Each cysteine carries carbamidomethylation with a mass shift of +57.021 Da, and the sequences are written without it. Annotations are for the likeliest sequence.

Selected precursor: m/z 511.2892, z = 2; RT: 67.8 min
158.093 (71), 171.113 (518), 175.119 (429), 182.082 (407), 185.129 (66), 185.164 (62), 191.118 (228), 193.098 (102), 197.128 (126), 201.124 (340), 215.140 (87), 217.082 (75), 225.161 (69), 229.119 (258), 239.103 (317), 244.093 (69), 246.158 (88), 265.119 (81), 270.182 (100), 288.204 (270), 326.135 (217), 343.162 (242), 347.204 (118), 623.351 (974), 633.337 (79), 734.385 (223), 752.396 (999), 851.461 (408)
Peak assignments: 175.119 = y1 +R; 246.158 = y2 +A; 347.204 = y3 +T; 623.351 = y5 +IY; 752.396 = y6 +E; 851.461 = y7 +V; 171.113 = b2 +GL; 270.182 = b3 +V; 158.093 = y1-NH3; 734.385 = y6-H2O; 201.124 = internal-VE-CO; 229.119 = internal-VE; 265.119 = internal-YT
Candidates:
1. GLVEIYTAR (confident, 99%)
PTMs: none
Elemental formula: C46H76N12O14
Calculated monoisotopic mass: 1020.5604 Da
Intensity explained: 66%
Bonds covered: 6 of 8
Source protein: GPR180/TMEM145 transmembrane domain-containing protein (THAPSDRAFT_1417, B8BQW3)
Neutral mass: 1020.564 Da

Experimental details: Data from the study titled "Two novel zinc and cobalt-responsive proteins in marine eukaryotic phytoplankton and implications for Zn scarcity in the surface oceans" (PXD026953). Recorded for this sample: organism: Thalassiosira pseudonana; strain: CCMP1335; material: whole cells; treatment: cobalt added (no zinc); time: log phase; medium: EDTA-buffered trace metal seawater medium. The digest was prepared with trypsin. Spectrometer: Q Exactive.